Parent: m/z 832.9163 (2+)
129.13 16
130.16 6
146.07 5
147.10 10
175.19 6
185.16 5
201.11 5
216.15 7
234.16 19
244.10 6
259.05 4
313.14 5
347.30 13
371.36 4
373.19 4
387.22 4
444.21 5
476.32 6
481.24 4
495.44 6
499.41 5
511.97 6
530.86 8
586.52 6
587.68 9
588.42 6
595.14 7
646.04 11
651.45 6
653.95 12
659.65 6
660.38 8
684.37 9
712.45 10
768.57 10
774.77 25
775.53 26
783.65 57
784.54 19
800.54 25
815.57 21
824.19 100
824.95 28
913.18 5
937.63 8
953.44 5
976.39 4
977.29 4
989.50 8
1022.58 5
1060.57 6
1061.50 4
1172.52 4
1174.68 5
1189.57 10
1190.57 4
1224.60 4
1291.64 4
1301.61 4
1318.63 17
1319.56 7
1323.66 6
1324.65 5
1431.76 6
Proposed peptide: QRNEALYNAEELSK
Probability correct: 98%
Mods: none | Calculated monoisotopic mass: 1663.8166 Da | Error: +0.9 ppm | Explained intensity: 39% | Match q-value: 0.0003 | From protein: Coiled-coil domain-containing protein 18 (Ccdc18, Q640L5) | Organism: Mus musculus | Neutral mass: 1663.818 Da | Order not shown by the fragments: Q1-L6, Y7-N8
Matched peaks:
precursor-H2O++: 824.19
y2+: 234.16
b11+: 1318.63
y1-H2O+: 129.13
y3+: 347.30
y1+: 147.10
b6+: 712.45
b10+: 1189.57
a6+: 684.37
b8+: 989.50
b11+ isotope: 1319.56
y2-H2O+: 216.15
y4+: 476.32
b9+: 1060.57
b12+: 1431.76
y8+: 953.44
b10-NH3+: 1172.52
b11-NH3+: 1301.61
b10+ isotope: 1190.57
b9+ isotope: 1061.50
a3+: 371.36

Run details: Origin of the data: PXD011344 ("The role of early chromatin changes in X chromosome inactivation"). The sample comes from Mus musculus. Conditions of this sample: strain: TX1072 female embryonic stem cell line or derived clone; material: embryonic stem cell nuclear extract; extract: anti-FLAG immunoprecipitation, on-bead digest. Protein cleavage by trypsin. For these measurements the instrument was Orbitrap Fusion and fragmentation was done by HCD. Fragment m/z values are accurate only to about 0.5.